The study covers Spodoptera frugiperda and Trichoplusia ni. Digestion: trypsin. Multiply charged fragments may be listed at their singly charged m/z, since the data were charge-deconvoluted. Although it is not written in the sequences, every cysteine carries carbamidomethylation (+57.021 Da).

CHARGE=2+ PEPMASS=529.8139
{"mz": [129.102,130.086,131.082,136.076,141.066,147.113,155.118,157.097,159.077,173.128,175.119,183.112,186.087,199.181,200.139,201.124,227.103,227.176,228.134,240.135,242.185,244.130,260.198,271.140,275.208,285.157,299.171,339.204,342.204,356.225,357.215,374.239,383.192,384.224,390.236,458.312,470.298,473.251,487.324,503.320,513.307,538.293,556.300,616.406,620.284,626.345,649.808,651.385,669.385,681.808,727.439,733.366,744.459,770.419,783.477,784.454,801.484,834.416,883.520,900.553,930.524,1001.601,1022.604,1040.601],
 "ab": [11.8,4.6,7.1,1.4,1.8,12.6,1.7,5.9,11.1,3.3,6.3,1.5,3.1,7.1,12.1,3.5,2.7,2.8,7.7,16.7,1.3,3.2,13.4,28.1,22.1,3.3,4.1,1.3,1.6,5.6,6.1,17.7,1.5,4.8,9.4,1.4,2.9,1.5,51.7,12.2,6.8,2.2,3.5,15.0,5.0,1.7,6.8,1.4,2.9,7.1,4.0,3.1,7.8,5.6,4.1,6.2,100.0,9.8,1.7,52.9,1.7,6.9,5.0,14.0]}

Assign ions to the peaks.
y1: 147.113
y2: 275.208
y3: 390.236
y4: 503.320
y5: 616.406
y6: 744.459
y7: 801.484
y8: 900.553
y9: 1001.601
b2: 159.077
y1-H2O: 129.102
y1-NH3: 130.086
y6-NH3: 727.439
y7-H2O: 783.477
y7-NH3: 784.454
y8-NH3: 883.520
b2-H2O: 141.066
b3-H2O: 240.135
b7-H2O: 651.385
a2: 131.082
int(VG): 157.097
int(TV-CO): 173.128
int(TV-H2O): 183.112
int(GQ): 186.087
int(LL-CO): 199.181
int(TV): 201.124
int(LL): 227.176
int(DK): 244.130
int(VGQ): 285.157
int(GQL): 299.171
int(LLD): 342.204
int(LDK): 357.215
int(LLDK): 470.298

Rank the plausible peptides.
GTVGQLLDKK
Posterior probability: 0.99

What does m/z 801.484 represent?
At m/z 801.484 the ion is y7, which denotes the last 7 residues (GQLLDKK), charge 1+.

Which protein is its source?
SFRICE_009150 (SFRICE_009150, A0A2H1WUW8, Spodoptera frugiperda), residues 190 to 199 (other genes whose proteins hold it: 2).